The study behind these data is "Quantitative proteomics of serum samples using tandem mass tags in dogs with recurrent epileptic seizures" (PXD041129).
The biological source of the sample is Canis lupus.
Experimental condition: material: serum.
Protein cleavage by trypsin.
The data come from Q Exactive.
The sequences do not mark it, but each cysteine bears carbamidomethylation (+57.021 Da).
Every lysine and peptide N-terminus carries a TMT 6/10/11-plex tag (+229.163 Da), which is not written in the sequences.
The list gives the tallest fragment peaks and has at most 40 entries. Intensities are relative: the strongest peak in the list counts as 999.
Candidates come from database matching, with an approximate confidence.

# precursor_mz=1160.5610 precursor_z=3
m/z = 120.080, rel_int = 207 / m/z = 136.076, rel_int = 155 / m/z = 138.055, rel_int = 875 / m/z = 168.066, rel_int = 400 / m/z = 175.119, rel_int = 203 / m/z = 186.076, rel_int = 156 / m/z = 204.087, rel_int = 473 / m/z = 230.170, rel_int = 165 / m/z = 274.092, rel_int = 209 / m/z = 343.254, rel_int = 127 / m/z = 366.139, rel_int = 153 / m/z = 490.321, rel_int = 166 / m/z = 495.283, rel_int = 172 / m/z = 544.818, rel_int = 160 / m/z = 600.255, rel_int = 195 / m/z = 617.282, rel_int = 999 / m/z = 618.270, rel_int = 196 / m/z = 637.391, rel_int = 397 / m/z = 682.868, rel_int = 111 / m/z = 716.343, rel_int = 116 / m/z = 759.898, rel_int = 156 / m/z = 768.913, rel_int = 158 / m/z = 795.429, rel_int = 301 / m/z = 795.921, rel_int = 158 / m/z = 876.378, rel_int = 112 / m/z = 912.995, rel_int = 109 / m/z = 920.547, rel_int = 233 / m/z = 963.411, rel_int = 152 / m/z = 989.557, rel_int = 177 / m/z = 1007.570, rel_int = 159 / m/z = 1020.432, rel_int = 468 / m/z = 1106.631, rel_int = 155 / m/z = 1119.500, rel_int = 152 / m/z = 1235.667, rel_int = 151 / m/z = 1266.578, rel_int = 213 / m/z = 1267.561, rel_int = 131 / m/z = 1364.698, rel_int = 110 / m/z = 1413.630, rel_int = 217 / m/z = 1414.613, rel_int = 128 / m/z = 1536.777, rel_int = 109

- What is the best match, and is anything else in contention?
  IFFPSVSVEEATAEMAQFFVGSCVPCANR
Conf.: high, 99%

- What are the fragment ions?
  * 617.282 = y5
* 1020.432 = y9
* 637.391 = b3
* 920.547 = b6
* 1413.630 = y12
* 1266.578 = y11
* 120.080 = F immonium
* 175.119 = y1
* 600.255 = y5-NH3
* 989.557 = b7-H2O
* 490.321 = b2
* 230.170 = tag ion
* 1007.570 = b7
* 1106.631 = b8
* 963.411 = y8
* 1119.500 = y10
* 1235.667 = b9
* 343.254 = b1
* 716.343 = y6
* 876.378 = y7

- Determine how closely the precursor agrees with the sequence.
  The theoretical value, m/z 1160.5594, yields a relative error of +1.4 ppm.